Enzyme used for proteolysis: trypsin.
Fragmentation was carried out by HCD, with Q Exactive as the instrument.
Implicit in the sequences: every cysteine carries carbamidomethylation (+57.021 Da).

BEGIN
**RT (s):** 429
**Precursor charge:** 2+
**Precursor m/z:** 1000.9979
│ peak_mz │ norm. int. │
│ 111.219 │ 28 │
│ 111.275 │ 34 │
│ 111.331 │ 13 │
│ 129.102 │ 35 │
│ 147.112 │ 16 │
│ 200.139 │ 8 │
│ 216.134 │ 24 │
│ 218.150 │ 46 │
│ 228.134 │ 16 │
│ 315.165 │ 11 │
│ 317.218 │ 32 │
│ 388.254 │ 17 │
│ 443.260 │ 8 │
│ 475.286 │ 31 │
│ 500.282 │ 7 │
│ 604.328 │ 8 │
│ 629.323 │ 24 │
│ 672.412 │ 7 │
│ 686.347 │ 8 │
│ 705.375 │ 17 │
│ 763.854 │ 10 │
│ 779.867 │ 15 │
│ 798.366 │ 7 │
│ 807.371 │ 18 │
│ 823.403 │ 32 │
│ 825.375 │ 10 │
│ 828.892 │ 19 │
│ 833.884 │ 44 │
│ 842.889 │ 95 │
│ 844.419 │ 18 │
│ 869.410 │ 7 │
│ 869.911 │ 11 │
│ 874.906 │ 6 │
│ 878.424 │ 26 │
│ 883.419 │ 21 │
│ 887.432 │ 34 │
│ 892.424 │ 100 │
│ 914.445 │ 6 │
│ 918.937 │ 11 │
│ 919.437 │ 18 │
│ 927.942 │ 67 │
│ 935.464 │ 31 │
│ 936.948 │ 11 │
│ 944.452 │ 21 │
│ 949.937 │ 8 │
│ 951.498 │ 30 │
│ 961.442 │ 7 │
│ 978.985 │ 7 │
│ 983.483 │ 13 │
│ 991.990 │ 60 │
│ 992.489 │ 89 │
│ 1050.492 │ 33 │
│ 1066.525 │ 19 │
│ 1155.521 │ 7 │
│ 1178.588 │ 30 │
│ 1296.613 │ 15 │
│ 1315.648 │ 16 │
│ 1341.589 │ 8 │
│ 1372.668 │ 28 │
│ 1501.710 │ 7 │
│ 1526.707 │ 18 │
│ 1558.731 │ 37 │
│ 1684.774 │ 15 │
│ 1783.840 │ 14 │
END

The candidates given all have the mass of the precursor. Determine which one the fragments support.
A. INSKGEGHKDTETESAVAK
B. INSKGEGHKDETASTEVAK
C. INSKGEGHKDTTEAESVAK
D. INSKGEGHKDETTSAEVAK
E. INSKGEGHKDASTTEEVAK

Option A. b and y ions matched: 35 for A, 29 for B, 28 for C, 30 for D and 27 for E.

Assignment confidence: 99%
Peak annotations: 892.424 (b17 2+) | 842.889 (b16 2+) | 992.489 (prec-NH3 2+) | 927.942 (b18 2+) | 991.990 (prec-H2O 2+) | 218.150 (y2) | 833.884 (b16-H2O 2+) | 1558.731 (y15) | 129.102 (y1-H2O) | 887.432 (y17 2+) | 1050.492 (y10) | 823.403 (b8) | 317.218 (y3) | 475.286 (y5) | 935.464 (y9) | 951.498 (b9) | 1178.588 (y11) | 1372.668 (y13) | 878.424 (y17-H2O 2+) | 629.323 (b6) | 216.134 (int(SK)) | 883.419 (b17-H2O 2+) | 944.452 (y18 2+) | 1066.525 (b10) | 1526.707 (b14) | 919.437 (b18-NH3 2+) | 807.371 (b15 2+) | 705.375 (y7) | 388.254 (y4) | 1315.648 (y12) | 147.112 (y1) | 228.134 (b2) | 1296.613 (b12) | 779.867 (y15 2+) | 1684.774 (b16) | 1783.840 (b17) | 315.165 (b3) | 918.937 (b18-H2O 2+) | 763.854 (b14 2+) | 686.347 (b7) | 200.139 (a2) | 604.328 (y6) | 443.260 (b4) | 798.366 (b15-H2O 2+) | 500.282 (b5) | 1501.710 (y14)